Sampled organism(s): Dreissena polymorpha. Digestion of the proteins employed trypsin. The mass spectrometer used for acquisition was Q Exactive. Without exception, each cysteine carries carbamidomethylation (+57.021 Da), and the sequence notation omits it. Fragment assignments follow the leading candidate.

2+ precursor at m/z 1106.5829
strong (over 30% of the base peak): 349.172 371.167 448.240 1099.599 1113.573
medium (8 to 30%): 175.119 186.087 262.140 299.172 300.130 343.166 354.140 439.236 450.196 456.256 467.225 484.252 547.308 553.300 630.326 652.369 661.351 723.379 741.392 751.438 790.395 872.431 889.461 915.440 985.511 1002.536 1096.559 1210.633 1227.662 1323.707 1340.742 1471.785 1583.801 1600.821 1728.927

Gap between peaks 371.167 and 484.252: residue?
Delta = 113.085; match: leucine or isoleucine (L/I) (residue mass 113.084).

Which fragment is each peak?
y2 (262.14), y3 (349.17), y4 (448.24), y5 (547.31), y6 (661.35), y7 (790.40), y8 (889.46), y10 (1099.60), y11 (1227.66), y12 (1340.74), y13 (1471.79), y14 (1600.82), y15 (1728.93), b2 (186.09), b3 (300.13), b4 (371.17), b5 (484.25), b7 (741.39), b8 (872.43), b9 (985.51), b10 (1113.57), b11 (1210.63), b12 (1323.71), y14-NH3 (1583.80), b4-NH3 (354.14), b5-NH3 (467.23), b7-H2O (723.38), a5 (456.26), NAL internal (299.17), PLVEN internal (553.30), PLVENV internal (652.37)

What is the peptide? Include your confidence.
GQNALKEMLQPLVENVVSDK
Match confidence: near certain